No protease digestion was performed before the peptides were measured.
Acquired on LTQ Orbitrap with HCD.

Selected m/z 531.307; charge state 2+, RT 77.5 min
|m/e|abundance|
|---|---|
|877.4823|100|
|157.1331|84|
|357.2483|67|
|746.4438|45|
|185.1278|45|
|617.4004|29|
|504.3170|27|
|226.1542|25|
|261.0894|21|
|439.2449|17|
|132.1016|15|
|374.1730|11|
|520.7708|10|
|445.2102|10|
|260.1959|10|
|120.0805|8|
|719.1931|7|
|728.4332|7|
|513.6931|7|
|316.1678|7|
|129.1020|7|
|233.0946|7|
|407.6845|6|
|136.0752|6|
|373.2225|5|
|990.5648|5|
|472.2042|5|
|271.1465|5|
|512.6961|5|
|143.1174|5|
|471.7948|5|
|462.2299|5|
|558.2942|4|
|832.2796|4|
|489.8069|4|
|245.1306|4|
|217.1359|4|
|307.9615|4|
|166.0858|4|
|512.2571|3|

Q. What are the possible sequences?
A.
1. ALMELFPKL: 99%

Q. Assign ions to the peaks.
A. 132.1016 y1; 260.1959 y2; 357.2483 y3; 504.3170 y4; 617.4004 y5; 746.4438 y6; 877.4823 y7; 439.2449 y7^2; 990.5648 y8; 185.1278 b2; 316.1678 b3; 445.2102 b4; 558.2942 b5; 728.4332 y6-H2O; 157.1331 a2; 217.1359 int LM-CO; 226.1542 int PK; 233.0946 int ME-CO; 245.1306 int LM; 261.0894 int ME; 373.2225 int FPK; 374.1730 int LME; 120.0805 imm. F